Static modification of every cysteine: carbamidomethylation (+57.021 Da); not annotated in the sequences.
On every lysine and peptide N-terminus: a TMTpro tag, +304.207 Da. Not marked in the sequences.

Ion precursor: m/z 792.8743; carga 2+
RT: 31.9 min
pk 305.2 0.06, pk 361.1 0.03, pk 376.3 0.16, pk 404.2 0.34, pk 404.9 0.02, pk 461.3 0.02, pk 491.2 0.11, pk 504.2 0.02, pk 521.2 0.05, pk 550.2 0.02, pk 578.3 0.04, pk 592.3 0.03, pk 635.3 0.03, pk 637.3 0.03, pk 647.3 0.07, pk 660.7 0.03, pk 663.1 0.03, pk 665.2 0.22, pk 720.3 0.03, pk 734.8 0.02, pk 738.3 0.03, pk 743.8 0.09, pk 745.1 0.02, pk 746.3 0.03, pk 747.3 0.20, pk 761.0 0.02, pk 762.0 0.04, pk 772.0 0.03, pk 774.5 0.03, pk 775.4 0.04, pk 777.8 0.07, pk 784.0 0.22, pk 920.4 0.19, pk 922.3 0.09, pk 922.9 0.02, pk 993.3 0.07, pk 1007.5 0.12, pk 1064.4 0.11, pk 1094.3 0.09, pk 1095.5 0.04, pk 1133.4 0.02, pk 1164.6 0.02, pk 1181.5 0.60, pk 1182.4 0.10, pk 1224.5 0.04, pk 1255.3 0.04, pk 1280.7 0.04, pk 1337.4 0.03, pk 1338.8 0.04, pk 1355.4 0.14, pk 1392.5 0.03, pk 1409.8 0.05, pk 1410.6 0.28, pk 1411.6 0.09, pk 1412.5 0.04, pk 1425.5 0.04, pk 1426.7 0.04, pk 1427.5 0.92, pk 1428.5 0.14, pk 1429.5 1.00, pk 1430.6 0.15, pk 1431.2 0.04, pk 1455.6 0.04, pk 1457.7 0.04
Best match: GESSCPVCQTR
ID confidence: 98%
Mods: only the fixed ones | Formula: C56[13C]7H106N18[15N]2O23S2 | Precursor mass error: -1.0 ppm | Explained intensity: 40% | Cleavages seen: 6 of 10 | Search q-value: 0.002 | Protein match: E3 ubiquitin-protein ligase TRIM22 (TRIM22, Q8IYM9) | Location: 52-62 | Measured neutral mass: 1583.734 Da | Order taken from the database: G1-E2, C5-P6, V7-C8, Q9-T10
Ion assignments:
1181.5	b8
404.2	y3
1410.6	b10
665.2	b4
784.0	parent-H2O^2
920.4	y7
1007.5	y8
491.2	b2
1182.4	b8 iso1
1411.6	b10 iso1
1094.3	y9
922.3	b6
647.3	b4-H2O
1095.5	y9 iso1
578.3	b3
663.1	y5
637.3	a4
550.2	a3
504.2	y8^2

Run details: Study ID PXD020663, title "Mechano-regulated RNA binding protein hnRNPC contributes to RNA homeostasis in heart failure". The sample analysed here came from Homo sapiens. The peptides result from digestion with trypsin. Mass spectrometer Orbitrap Fusion Lumos, fragmentation CID. Fragment m/z values are accurate only to about 0.5.